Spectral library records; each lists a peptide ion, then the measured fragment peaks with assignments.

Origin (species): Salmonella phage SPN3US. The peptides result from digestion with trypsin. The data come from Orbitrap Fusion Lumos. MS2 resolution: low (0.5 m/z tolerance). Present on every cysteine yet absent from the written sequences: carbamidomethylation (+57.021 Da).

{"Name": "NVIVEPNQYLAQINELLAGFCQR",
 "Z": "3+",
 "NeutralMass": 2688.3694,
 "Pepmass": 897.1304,
 "productMz": [667.28,738.33,214.12,327.20,186.16,851.35,426.27,739.28,668.25,964.47,244.14,463.20,610.23,357.16,555.25,1207.47,852.35,340.16,175.18,185.13,136.12,213.21,342.25,187.09,616.28,1171.50,965.46,503.30,815.41,243.18,286.23,586.25,685.52,687.31,200.17,328.19,486.27,215.10,1093.51,938.36,556.32,227.23,894.38,442.30,1208.39,402.16,611.31,529.26,1057.44,411.16,458.20,343.23,614.19,615.28,356.29,538.30,226.13,169.09,599.35,341.12,339.16,472.24,303.21,470.29],
 "int": [100,86,78,71,61,58,33,31,30,28,25,24,22,22,22,20,20,20,18,16,16,15,15,15,14,14,14,14,14,14,14,13,13,13,12,12,12,12,12,12,12,11,11,11,11,10,10,10,10,10,10,9,9,9,9,9,9,9,9,9,9,9,9,9],
 "assignment": ["y5","y6","b2","b3","a2","y7","b4","y6 M+1","y5 M+1","y8","","y3","y4","","b5","y10","y7 M+1","","y1","","imm. Y","","","","","","y8 M+1","","","","","","b12^2+","","","","","","y9","","","","b8","","y10 M+1","","y4 M+1","","b9","","","","","","","b5-17","","","","","","","y2",""]}
Match probability: 99%